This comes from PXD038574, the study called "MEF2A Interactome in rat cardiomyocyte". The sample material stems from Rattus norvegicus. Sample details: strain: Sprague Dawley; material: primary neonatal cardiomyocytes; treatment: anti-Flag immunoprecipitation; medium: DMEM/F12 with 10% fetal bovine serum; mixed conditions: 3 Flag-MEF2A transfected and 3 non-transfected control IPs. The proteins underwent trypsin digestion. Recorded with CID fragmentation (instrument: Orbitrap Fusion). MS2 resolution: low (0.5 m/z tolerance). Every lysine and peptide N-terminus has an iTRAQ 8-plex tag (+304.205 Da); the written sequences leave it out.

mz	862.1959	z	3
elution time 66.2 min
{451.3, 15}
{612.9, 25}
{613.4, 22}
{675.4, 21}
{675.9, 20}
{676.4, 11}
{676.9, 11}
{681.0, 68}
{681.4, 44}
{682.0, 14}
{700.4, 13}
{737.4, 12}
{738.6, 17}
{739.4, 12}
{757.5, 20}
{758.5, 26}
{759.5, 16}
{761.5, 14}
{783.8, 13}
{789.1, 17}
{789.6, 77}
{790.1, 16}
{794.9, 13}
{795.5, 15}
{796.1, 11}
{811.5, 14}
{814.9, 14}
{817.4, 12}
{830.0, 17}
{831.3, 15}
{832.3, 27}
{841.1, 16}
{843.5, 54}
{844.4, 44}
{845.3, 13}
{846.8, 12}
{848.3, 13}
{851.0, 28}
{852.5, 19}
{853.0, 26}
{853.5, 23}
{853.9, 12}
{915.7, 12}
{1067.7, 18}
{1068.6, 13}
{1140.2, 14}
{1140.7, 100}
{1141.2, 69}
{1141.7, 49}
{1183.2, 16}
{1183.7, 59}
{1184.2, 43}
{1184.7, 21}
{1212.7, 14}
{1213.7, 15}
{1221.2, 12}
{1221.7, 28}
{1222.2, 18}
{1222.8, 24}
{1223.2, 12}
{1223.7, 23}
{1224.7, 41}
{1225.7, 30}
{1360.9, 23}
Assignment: KEETQPPVALKK
Estimated confidence: 98%
PTMs: only the fixed ones
Monoisotopic mass: 2583.6035 Da
Mass error: -14.5 ppm
Explained intensity: 16%
Backbone bonds with an ion: 4 of 11
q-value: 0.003
Protein: SERPINE1 mRNA-binding protein 1 (Serbp1, Q6AXS5)
Location: 92-103
Order not shown by the fragments: E2-Q5, P6-A9, L10-K11
Identified fragments:
451.3	y1
612.9	b5++
681.0	y7++
737.4	b1
794.9	b9++
1067.7	y4 or b11++
1224.7	b5
1225.7	b5 isotope
1360.9	y7